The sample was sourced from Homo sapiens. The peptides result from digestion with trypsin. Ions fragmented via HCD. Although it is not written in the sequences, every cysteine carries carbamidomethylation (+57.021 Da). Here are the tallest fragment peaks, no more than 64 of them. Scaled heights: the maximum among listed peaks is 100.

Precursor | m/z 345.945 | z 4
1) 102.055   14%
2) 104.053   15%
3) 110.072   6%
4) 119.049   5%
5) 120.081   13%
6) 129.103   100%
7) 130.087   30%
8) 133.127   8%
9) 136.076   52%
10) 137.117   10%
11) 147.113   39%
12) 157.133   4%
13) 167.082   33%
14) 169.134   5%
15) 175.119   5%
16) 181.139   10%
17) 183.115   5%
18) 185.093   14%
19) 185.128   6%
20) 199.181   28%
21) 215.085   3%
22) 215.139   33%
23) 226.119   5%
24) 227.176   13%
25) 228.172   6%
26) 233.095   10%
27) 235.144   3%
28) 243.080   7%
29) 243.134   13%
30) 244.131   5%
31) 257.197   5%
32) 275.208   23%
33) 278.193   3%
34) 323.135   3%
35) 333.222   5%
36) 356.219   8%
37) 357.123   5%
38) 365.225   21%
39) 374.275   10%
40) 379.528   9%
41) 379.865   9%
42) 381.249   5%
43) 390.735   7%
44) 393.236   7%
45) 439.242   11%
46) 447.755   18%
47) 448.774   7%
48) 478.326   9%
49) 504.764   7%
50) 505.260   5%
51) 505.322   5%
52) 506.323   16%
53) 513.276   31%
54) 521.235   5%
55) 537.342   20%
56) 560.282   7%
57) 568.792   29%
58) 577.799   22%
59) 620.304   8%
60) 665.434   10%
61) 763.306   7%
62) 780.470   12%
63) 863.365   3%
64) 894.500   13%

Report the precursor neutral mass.
Neutral mass = 4 × (m/z − 1.00728) = 1379.751 Da.

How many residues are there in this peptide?
It has 11 residues.

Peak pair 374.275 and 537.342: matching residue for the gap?
The residue matching the gap of 163.067 is tyrosine (Y), residue mass 163.063.

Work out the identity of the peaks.
y1 +K: 147.113
y2 +K: 275.208
y3 +V: 374.275
y4 +Y: 537.342
y5 +K: 665.434
y5++: 333.222
y6++ +D: 390.735
y7 +N: 894.500
y7++: 447.755
y8++ +M: 513.276
y9++ +E: 577.799
b2 +IL: 227.176
b3 +E: 356.219
y1-H2O: 129.103
y1-NH3: 130.087
y2-H2O: 257.197
y7-NH3++: 439.242
y8-NH3++: 504.764
y9-H2O++: 568.792
a2: 199.181
internal-LE-CO: 215.139
internal-VK: 228.172
internal-LE: 243.134
internal-DK: 244.131
internal-NDKY: 521.235
E immonium: 102.055
M immonium: 104.053
Y immonium: 136.076

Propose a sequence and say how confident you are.
ILEMNDKYVKK
Conf.: 0.99